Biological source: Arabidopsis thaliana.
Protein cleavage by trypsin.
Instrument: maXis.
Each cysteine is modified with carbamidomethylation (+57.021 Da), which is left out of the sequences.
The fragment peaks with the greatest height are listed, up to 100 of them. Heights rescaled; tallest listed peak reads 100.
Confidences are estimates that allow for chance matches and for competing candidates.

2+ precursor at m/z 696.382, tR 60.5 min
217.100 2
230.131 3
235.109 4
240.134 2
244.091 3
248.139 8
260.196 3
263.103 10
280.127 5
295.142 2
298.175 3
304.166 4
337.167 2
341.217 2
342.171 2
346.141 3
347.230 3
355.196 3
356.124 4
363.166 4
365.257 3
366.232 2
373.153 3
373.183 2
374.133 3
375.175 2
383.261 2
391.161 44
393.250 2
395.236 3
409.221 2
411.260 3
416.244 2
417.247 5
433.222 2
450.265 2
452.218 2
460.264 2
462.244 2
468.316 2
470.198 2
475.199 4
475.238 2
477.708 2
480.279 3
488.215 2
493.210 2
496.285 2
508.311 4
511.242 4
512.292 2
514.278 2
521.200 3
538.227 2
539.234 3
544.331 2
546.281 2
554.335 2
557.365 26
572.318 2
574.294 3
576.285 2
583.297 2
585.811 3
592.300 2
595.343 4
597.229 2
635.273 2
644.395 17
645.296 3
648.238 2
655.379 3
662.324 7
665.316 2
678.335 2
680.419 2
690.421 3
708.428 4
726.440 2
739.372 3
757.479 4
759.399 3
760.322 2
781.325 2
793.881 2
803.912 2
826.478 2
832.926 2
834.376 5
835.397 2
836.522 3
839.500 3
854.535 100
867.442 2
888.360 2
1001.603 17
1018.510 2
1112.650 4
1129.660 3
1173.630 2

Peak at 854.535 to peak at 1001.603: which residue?
The gap is 147.068, which matches phenylalanine (F), residue mass 147.068.

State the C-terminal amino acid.
Lysine (K)

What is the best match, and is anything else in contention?
FDQFPLSPLSLK
Confidence in the match: 99%

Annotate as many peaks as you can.
235.109,a2
244.091,internal DQ
260.196,y2
263.103,b2
298.175,internal PLS
347.230,y3
363.166,a3
373.153,b3-H2O
374.133,b3-NH3
391.161,b3
411.260,internal LSPL
488.215,internal DQFP
508.311,internal PLSPL
521.200,b4-NH3
538.227,b4
557.365,y5
595.343,internal PLSPLS
644.395,y6
757.479,y7
835.397,b7
836.522,y8-H2O
854.535,y8
1001.603,y9
1129.660,y10

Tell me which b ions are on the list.
b2, b3, b4 and b7.

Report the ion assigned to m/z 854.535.
m/z 854.535 corresponds to y8, i.e. the last 8 residues (PLSPLSLK), charge 1+.

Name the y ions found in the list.
y2, y3, y5, y6, y7, y8, y9 and y10.